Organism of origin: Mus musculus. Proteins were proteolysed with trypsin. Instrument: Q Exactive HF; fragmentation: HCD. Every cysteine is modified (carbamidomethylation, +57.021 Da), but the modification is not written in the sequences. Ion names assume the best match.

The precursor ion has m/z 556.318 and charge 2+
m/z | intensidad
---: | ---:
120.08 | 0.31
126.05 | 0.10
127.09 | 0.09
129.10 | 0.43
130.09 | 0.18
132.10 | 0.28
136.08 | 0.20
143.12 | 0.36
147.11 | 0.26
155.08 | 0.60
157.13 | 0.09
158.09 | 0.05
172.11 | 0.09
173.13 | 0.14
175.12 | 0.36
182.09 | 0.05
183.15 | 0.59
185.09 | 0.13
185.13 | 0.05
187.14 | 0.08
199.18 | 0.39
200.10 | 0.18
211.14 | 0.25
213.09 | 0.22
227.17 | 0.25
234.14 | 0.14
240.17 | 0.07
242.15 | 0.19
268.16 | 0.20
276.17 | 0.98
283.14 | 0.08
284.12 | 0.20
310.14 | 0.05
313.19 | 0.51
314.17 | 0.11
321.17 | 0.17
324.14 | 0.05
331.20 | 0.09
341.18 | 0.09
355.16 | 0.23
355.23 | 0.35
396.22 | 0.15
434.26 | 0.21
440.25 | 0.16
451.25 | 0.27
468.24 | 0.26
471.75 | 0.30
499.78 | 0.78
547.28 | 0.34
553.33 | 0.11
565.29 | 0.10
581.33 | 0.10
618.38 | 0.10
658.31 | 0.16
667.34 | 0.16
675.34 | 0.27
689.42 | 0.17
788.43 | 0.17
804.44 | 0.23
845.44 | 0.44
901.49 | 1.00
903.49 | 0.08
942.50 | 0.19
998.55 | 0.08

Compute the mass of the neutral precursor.
The value is 1110.621 Da, the product of (m/z − 1.00728) and 2.

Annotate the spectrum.
y1-H2O = 129.10; y1-NH3 = 130.09; y1 = 147.11; a2 = 183.15; b2 = 211.14; y2 = 234.14; int PDA = 284.12; int PPD = 310.14; y3 = 321.17; int PDAA = 355.16; y4 = 434.26; y9++ = 451.25; int PDAAL = 468.24; y10++ = 499.78; b6 = 565.29; int PDAALL = 581.33; y6 = 618.38; y7 = 689.42; y8 = 804.44; y9 = 901.49; y10 = 998.55

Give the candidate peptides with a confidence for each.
{"LPPDAALLSSK": "near certain, 99%"}
Likely also present: GIPGLQGVDTR [z=2] - y1 = 175.12; b3 = 268.16; y2 = 276.17; y6 = 675.34; y7 = 788.43; y8 = 845.44; y9 = 942.50